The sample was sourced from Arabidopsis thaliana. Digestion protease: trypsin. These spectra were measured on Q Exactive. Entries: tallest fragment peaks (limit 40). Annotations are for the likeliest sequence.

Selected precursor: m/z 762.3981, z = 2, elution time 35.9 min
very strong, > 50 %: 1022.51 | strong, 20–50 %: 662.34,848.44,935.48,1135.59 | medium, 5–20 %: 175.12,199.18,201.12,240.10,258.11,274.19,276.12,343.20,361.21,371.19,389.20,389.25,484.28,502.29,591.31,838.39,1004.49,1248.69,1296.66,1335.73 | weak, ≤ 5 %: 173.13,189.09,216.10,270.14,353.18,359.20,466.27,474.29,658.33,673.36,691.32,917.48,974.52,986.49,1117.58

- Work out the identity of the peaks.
  175.12 → y1 +R
389.25 → y3 +TL
591.31 → y5 +SD
662.34 → y6 +A
848.44 → y8 +SV
935.48 → y9 +S
1022.51 → y10 +S
1135.59 → y11 +L
1248.69 → y12 +L
189.09 → b2 +TS
276.12 → b3 +S
389.20 → b4 +L
502.29 → b5 +L
1004.49 → y10-H2O
1117.58 → y11-H2O
258.11 → b3-H2O
371.19 → b4-H2O
484.28 → b5-H2O
658.33 → b7-H2O
361.21 → a4
474.29 → a5
173.13 → int. SL-CO
201.12 → int. SL

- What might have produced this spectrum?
  1) TSSLLSSSVASDTLR (very high)